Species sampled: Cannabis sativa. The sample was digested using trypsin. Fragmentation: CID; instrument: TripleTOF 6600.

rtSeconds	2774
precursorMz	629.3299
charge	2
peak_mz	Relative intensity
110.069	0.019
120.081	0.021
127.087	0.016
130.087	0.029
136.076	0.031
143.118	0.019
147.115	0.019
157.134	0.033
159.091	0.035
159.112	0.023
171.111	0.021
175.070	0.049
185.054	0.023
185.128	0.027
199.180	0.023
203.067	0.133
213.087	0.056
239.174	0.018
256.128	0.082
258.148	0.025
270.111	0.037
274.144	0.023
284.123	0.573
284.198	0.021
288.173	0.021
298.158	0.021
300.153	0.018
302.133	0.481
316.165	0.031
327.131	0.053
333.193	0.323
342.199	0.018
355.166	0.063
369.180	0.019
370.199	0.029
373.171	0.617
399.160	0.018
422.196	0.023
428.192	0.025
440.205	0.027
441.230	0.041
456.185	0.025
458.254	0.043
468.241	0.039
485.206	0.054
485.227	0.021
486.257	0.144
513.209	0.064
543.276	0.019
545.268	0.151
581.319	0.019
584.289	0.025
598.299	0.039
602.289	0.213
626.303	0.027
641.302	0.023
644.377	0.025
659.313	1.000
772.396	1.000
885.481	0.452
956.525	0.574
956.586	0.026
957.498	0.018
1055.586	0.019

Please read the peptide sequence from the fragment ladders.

The neutral mass is 1256.645 Da for the 2+ precursor at m/z 629.3299.

y series (read from the C-terminus; start 19.018, water plus a proton):
y1 147.115: +128.097 = K
y2 333.193: +186.078 = W
y4 545.268: +212.075 = possibly D + P (order not shown)
y5 602.289: +57.021 = G
y6 659.313: +57.024 = G
y7 772.396: +113.083 = L/I
y8 885.481: +113.085 = L/I
y9 956.525: +71.044 = A
y10 1055.586: +99.061 = V
Step from the last y ion to MH+: 202.07 = possibly A + M, or C + V, or D + S (order not shown)

b series read N-terminus first; origin at a proton (1.007):
b2 203.067: +202.060 = possibly A + M, or C + V, or D + S (order not shown)
b3 302.133: +99.066 = V
b4 373.171: +71.038 = A
b5 486.257: +113.086 = L/I

The steps fix {202.060}VALLGG{212.075}WK, where a mass stands for residues that they leave open. Read L as L or I.

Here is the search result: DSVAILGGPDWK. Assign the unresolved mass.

202.060: DS, 202.059 by calculation
212.075: PD, 212.080 by calculation
The whole peptide comes to 1256.640 Da, against 1256.645 measured.

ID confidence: 99%
Ions assigned:
659.313 → y6
772.396 → y7
373.171 → b4
956.525 → y9
284.123 → b3-18
302.133 → b3
885.481 → y8
333.193 → y2
602.289 → y5
545.268 → y4
486.257 → b5
203.067 → b2
355.166 → b4-18
213.087 → internal PD
327.131 → internal GGPD
175.070 → a2
468.241 → b5-18
159.091 → immonium W
157.134 → internal AI-28
316.165 → y2-17
130.087 → y1-17
185.128 → internal AI
456.185 → internal GPDW
584.289 → y5-18
185.054 → b2-18
274.144 → a3
641.302 → y6-18
171.111 → internal VA
284.198 → internal VAI
143.118 → internal VA-28
147.115 → y1
581.319 → b6-18
1055.586 → y10